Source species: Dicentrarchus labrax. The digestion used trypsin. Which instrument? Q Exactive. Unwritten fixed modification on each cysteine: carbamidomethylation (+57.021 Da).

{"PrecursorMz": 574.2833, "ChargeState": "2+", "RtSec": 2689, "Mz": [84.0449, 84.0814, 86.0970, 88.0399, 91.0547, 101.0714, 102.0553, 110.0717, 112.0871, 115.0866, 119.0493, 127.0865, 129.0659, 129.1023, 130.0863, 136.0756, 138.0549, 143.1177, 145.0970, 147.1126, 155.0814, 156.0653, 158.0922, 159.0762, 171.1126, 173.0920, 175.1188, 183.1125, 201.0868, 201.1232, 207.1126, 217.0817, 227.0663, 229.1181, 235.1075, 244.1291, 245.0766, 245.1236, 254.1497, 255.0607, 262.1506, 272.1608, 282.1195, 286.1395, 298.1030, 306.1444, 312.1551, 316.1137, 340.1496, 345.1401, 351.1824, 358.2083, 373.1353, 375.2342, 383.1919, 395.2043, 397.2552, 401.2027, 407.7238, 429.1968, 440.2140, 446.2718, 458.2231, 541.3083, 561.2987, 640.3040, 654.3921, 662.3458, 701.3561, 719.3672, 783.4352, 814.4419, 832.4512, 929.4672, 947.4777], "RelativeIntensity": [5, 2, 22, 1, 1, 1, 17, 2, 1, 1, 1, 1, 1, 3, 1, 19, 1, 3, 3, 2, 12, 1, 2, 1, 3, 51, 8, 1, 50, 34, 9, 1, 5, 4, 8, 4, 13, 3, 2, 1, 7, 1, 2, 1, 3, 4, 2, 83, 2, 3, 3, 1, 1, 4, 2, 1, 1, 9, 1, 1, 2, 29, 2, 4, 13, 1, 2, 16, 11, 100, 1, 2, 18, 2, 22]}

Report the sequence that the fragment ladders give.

Precursor neutral mass is 1146.552 Da (m/z 574.2833, charge state 2+).

y ladder as read from the C-terminus, with water plus a proton (19.018) as the base:
y1 175.1188: +156.1010 = R
y2 262.1506: +87.0318 = S
y3 375.2342: +113.0836 = L/I
y4 446.2718: +71.0376 = A
y5 561.2987: +115.0269 = D
y6 662.3458: +101.0471 = T
y7 719.3672: +57.0214 = G
y8 832.4512: +113.0840 = L/I
y9 947.4777: +115.0265 = D
How far from the last y ion to MH+? 200.08 = a gap consistent with A + E

For the b series, read from the N-terminus and start from a proton (1.007):
b2 201.0868: +200.0795 = a gap consistent with A + E
b3 316.1137: +115.0269 = D
b4 429.1968: +113.0831 = L/I

The steps fix <gap 200.0795>DLGTDALSR, where a mass stands for residues that they leave open. Each L may be isoleucine.

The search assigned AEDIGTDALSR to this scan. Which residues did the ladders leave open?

- AE: calculated 200.080, observed 200.0795
Calculated mass 1146.552 Da; observed 1146.552 Da.

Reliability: 99%
Fragment ions: imm. E-H2O = 84.0449, imm. L/I = 86.0970, imm. D = 88.0399, imm. E = 102.0553, imm. R-NH3 = 112.0871, int(IG-CO) = 143.1177, y1-NH3 = 158.0922, int(GT) = 159.0762, int(IG) = 171.1126, a2 = 173.0920, y1 = 175.1188, int(LS-H2O) = 183.1125, b2 = 201.0868, int(LS) = 201.1232, int(TD) = 217.0817, int(ED-H2O) = 227.0663, int(DI) = 229.1181, int(ED) = 245.0766, y2-NH3 = 245.1236, int(IGT-H2O) = 254.1497, y2 = 262.1506, int(IGT) = 272.1608, int(DIG) = 286.1395, b3-H2O = 298.1030, b3 = 316.1137, int(GTDA) = 345.1401, y7-H2O^2 = 351.1824, y3-NH3 = 358.2083, y3 = 375.2342, a4 = 401.2027, y8-H2O^2 = 407.7238, b4 = 429.1968, y4 = 446.2718, y5 = 561.2987, y6 = 662.3458, y7-H2O = 701.3561, y7 = 719.3672, y8-H2O = 814.4419, y8 = 832.4512, y9-H2O = 929.4672, y9 = 947.4777